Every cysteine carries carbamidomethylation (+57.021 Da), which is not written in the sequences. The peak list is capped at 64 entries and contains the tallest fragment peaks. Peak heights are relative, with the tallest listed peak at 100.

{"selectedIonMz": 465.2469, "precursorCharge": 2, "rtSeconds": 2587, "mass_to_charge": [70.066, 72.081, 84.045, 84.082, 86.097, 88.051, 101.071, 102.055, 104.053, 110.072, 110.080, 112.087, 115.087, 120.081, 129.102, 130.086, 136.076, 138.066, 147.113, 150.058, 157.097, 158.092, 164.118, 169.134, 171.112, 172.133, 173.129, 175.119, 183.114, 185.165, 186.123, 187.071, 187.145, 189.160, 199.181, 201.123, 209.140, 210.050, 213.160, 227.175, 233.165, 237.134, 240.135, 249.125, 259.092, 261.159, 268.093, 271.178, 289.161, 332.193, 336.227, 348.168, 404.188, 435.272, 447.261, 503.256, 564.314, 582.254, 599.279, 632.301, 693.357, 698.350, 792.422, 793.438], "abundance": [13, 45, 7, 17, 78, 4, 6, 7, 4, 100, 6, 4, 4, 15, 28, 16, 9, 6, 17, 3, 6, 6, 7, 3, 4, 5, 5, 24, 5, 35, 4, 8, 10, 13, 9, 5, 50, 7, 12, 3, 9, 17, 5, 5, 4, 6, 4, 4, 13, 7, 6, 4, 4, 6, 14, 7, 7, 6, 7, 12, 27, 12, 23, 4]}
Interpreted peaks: 110.072 -> imm. H; 86.097 -> imm. L/I; 209.140 -> a2; 72.081 -> imm. V; 693.357 -> y5; 175.119 -> y1; 792.422 -> y6; 237.134 -> b2; 120.081 -> imm. F; 233.165 -> internal-FL-CO; 102.055 -> imm. E; 84.045 -> imm. E-H2O; 564.314 -> y4; 435.272 -> y3; 261.159 -> internal-FL; 158.092 -> y1-NH3; 348.168 -> b3-H2O; 112.087 -> imm. R-NH3; 271.178 -> y2-NH3; 259.092 -> internal-EE
Top hit: HVEEFLR, very high, 99%
Modified residues: none
Calculated mass: 928.4767 Da
Precursor mass error: +2.8 ppm
Explained intensity: 54%
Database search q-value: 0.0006
From protein: Nucleolar GTP-binding protein 2 (ngp-1, Q9XXN4)
Protein positions: 251-257
Protein's organism: Caenorhabditis elegans
Stretches of unproven order: F5-L6

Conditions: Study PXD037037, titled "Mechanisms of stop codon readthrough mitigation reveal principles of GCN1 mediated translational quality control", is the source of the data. The study's record names Caenorhabditis elegans and Homo sapiens. Digestion enzyme: trypsin. Instrument used: Q Exactive HF. Fragmentation used: HCD.